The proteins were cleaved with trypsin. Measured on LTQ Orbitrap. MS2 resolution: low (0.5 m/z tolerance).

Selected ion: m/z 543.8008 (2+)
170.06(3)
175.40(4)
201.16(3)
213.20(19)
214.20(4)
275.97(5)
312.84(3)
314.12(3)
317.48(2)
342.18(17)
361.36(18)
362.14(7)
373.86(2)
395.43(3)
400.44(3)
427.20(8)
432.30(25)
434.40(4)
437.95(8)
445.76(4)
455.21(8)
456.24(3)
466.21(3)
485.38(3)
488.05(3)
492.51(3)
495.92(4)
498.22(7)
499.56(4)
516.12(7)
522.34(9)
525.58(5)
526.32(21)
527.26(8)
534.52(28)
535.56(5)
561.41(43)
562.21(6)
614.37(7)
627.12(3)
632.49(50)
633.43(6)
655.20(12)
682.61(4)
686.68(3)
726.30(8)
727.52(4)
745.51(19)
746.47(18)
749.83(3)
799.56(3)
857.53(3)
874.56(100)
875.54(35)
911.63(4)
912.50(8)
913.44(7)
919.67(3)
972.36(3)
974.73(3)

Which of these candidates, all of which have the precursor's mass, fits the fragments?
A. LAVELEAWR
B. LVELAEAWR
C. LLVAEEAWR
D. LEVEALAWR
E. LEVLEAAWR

B
Matched b and y ions stand at 8 for A, 15 for B, 8 for C, 8 for D and 10 for E.

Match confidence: very high
Peak labels: 361.36 = y2 | 432.30 = y3 | 561.41 = y4 | 632.49 = y5 | 745.51 = y6 | 874.56 = y7 | 437.95 = y7++ | 213.20 = b2 | 342.18 = b3 | 455.21 = b4 | 526.32 = b5 | 655.20 = b6 | 726.30 = b7 | 912.50 = b8 | 614.37 = y5-H2O | 857.53 = y7-NH3 | 314.12 = a3 | 527.26 = b5 M+1 | 633.43 = y5 M+1 | 875.54 = y7 M+1